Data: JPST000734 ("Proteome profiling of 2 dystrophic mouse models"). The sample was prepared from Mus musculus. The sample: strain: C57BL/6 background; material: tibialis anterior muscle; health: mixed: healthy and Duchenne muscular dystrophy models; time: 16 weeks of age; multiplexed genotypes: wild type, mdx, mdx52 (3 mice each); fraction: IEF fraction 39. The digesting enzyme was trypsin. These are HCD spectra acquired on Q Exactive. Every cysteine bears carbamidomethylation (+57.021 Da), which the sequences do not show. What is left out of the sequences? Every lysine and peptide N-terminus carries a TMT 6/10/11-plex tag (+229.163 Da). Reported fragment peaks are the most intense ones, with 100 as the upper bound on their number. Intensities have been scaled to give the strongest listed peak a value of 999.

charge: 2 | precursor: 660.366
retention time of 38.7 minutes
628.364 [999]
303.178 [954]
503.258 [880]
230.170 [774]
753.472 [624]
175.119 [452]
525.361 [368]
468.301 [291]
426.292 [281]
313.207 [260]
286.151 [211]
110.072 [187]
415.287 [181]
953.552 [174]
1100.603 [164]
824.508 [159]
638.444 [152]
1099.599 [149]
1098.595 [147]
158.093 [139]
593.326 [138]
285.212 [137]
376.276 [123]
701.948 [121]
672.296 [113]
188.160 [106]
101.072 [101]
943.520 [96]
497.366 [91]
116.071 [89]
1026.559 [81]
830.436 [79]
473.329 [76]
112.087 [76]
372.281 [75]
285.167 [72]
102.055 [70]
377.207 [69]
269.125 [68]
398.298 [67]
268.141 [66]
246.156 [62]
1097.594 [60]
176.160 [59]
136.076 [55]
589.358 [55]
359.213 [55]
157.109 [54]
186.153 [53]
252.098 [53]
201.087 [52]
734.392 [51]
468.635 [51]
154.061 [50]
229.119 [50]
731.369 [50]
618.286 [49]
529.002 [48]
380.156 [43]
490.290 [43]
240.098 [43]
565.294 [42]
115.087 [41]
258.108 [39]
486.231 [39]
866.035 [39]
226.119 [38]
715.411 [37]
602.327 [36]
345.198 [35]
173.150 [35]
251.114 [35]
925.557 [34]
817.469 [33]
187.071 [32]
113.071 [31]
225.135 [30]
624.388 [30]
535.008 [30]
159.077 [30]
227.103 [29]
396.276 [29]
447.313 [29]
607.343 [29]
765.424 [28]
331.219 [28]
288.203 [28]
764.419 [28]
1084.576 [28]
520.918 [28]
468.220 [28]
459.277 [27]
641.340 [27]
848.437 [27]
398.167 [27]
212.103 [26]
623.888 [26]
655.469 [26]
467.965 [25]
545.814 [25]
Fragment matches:
y1+ 175.119
y2+ 303.178
y4+ 503.258
y5+ 618.286
y6+ 731.369
y7+ 830.436
y8+ 943.520
b1+ 377.207
b2+ 490.290
b3+ 589.358
b5+ 817.469
y1-H2O+ 157.109
y1-NH3+ 158.093
y2-H2O+ 285.167
y2-NH3+ 286.151
y4-NH3+ 486.231
b2-CH4SO+ 426.292
b3-CH4SO+ 525.361
b4-CH4SO+ 638.444
b5-CH4SO+ 753.472
b6-CH4SO+ 824.508
b7-CH4SO+ 953.552
precursor-CH4SO++ 628.364
Imm-Q 101.072
Imm-E 102.055
Imm-R-NH3 112.087
intact tag 230.170
Rank 1: M[Oxidation]LVLDAEQR
ID confidence: 0.99
Lower-ranked matches: -
Monoisotopic mass: 1318.7118 Da
Bonds covered: 7 of 8
Neutral mass: 1318.717 Da
Residues the ladder does not order: A6-E7